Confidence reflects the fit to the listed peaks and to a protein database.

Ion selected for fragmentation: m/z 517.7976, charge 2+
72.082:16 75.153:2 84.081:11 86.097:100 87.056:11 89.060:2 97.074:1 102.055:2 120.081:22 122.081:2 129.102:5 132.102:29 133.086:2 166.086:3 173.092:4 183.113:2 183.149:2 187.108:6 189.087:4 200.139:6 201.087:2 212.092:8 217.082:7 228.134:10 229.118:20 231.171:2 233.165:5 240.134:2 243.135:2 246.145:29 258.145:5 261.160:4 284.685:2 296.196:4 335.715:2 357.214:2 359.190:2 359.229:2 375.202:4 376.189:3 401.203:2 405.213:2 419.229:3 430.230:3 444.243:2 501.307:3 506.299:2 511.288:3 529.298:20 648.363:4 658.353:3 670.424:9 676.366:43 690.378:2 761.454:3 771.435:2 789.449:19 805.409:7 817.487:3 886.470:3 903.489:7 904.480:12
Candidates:
- KETAVFINI: 99%
Mods: none | Elemental formula: C48H79N11O14 | Calculated monoisotopic mass: 1033.5808 Da | Mass error: -0.1 ppm | Backbone bonds with an ion: 7 of 8 | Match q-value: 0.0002 | Protein match: Glyoxylate reductase/hydroxypyruvate reductase (GRHPR, Q9UBQ7) | Stretches of unproven order: K1-E2
Fragment matches: immonium V 72.082 | immonium K-NH3 84.081 | immonium L/I 86.097 | immonium N 87.056 | immonium E 102.055 | immonium F 120.081 | y1 132.102 | internal TA 173.092 | y2-H2O 228.134 | y2-NH3 229.118 | internal FI-CO 233.165 | b2-H2O 240.134 | y2 246.145 | b2 258.145 | internal FI 261.160 | b3 359.190 | y3 359.229 | internal FIN 375.202 | internal ETAV 401.203 | internal TAVF 419.229 | b4 430.230 | a5 501.307 | y4 506.299 | b5-H2O 511.288 | b5 529.298 | b6-H2O 658.353 | b6 676.366 | a7 761.454 | b7-H2O 771.435 | b7 789.449 | b8-NH3 886.470 | b8 903.489

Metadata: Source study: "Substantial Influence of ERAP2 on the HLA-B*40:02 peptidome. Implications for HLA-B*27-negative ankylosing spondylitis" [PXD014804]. Material from Homo sapiens was analysed. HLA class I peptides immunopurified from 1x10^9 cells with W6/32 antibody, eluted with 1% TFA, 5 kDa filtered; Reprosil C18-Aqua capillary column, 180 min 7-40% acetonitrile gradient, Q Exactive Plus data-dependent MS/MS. Take into account that no protease digestion was applied to these peptides. How were the ions fragmented? By HCD.